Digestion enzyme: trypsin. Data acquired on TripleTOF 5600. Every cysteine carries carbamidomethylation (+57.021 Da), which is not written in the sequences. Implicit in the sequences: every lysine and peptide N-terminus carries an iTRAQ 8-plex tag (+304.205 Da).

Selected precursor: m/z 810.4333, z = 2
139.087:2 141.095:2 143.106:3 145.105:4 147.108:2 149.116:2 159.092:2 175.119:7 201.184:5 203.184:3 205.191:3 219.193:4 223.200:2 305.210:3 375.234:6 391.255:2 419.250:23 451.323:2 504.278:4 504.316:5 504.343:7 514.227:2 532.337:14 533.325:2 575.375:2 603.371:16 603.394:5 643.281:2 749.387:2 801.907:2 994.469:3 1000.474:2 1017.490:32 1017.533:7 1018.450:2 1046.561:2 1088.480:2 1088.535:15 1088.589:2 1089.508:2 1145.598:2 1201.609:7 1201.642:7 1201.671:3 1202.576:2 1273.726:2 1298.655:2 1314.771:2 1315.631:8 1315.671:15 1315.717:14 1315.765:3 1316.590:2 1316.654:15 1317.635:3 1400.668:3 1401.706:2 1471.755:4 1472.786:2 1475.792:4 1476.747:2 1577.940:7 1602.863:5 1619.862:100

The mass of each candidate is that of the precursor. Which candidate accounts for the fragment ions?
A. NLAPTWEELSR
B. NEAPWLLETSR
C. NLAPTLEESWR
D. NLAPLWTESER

Select A (NLAPTWEELSR).

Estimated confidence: confident, 99%
Peaks accounted for: 175.119 -> y1, 375.234 -> y3, 504.278 -> y4, 1017.490 -> y8, 1088.535 -> y9, 1201.609 -> y10, 419.250 -> b1, 532.337 -> b2, 603.371 -> b3, 1000.474 -> y8-NH3, 391.255 -> a1, 504.343 -> a2, 575.375 -> a3, 801.907 -> parent-NH3++, 1619.862 -> parent, 514.227 -> int PTWE, 159.092 -> imm(W), 305.210 -> intact tag